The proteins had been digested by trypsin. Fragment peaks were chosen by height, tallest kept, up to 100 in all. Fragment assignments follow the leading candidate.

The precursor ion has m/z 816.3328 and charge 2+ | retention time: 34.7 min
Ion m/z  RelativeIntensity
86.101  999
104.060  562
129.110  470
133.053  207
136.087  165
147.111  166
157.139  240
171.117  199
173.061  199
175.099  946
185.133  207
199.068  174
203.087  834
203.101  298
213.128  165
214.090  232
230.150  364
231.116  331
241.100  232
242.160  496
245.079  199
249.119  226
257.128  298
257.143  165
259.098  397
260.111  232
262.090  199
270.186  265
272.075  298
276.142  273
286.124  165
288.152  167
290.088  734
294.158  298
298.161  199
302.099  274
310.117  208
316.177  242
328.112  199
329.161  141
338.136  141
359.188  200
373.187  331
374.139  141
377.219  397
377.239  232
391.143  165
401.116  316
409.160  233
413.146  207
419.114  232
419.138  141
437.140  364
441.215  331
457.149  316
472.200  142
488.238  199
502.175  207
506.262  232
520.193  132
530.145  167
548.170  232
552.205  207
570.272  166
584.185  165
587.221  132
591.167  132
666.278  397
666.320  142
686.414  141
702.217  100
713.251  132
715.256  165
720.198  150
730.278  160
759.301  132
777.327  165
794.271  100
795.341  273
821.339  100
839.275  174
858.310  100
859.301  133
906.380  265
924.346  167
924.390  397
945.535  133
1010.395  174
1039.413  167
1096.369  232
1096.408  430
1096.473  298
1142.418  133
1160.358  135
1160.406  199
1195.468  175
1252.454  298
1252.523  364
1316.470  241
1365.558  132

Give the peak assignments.
147.11 y1
203.09 b2
230.15 y2-CH4SO
294.16 y2
298.16 b3-H2O
316.18 b3
373.19 b4
377.22 y3-CH4SO
441.22 y3
506.26 y4-CH4SO
552.21 y8 2+
570.27 y4
666.28 y5-CH4SO
713.25 y5-NH3
730.28 y5
859.30 y6
1096.41 y9-CH4SO
1142.42 y9-H2O
1160.41 y9
1252.52 y11-CH4SO
1316.47 y11

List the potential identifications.
MAIGVGDEEC(cam)EFM(ox)K
Certainty: confident, 99%

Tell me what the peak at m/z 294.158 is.
At m/z 294.158 the ion is y2, which denotes the last 2 residues (MK), charge 1+.

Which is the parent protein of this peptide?
Malate:quinone oxidoreductase (mqo, O24913, Helicobacter pylori), residues 99 to 112.

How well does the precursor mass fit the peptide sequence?
Taking 816.3411 as the calculated m/z, the error equals -10.2 ppm.